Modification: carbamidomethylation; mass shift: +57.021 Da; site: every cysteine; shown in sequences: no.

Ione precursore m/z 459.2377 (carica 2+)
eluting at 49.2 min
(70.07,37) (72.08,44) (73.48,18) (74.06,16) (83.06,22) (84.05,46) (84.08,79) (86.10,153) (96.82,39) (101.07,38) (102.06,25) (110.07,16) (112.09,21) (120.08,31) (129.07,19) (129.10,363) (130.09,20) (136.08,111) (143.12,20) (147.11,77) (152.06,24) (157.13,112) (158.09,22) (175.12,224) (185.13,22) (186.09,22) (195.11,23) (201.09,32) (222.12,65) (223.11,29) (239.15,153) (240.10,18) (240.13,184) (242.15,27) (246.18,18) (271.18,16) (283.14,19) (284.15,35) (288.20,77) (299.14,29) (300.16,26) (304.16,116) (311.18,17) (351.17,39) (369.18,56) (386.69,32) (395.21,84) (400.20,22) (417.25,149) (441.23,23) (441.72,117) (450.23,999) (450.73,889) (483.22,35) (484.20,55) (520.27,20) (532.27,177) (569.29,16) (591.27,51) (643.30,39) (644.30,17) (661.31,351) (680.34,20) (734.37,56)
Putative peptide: QKEDIER (confidence 0.99)
Modifications: none
Formula: C37H64N12O15
Calculated mass: 916.4614 Da
Mass error: -0.6 ppm
Explained intensity: 68%
Bond coverage: 6 of 6
Observed mass: 916.461 Da
Termini: one end was not made by the enzyme
Order not shown by the fragments: none
Identified fragments: y1 = 175.12, y2 = 304.16, y3 = 417.25, y4 = 532.27, y5 = 661.31, y6(2+) = 395.21, y1-NH3 = 158.09, y5-H2O = 643.30, y6-NH3(2+) = 386.69, b2-H2O = 239.15, b2-NH3 = 240.13, b3-NH3 = 369.18, b4-H2O = 483.22, b4-NH3 = 484.20, a1 = 101.07, precursor-H2O(2+) = 450.23, precursor-NH3(2+) = 450.73, immonium E-H2O = 84.05, immonium K-NH3 = 84.08, immonium L/I = 86.10, immonium E = 102.06, immonium R-NH3 = 112.09

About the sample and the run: Conditions of this sample: organism: Synechococcus; treatment: cyanophage infection. The enzyme used for digestion was trypsin. Spectra were recorded on Q Exactive using HCD fragmentation.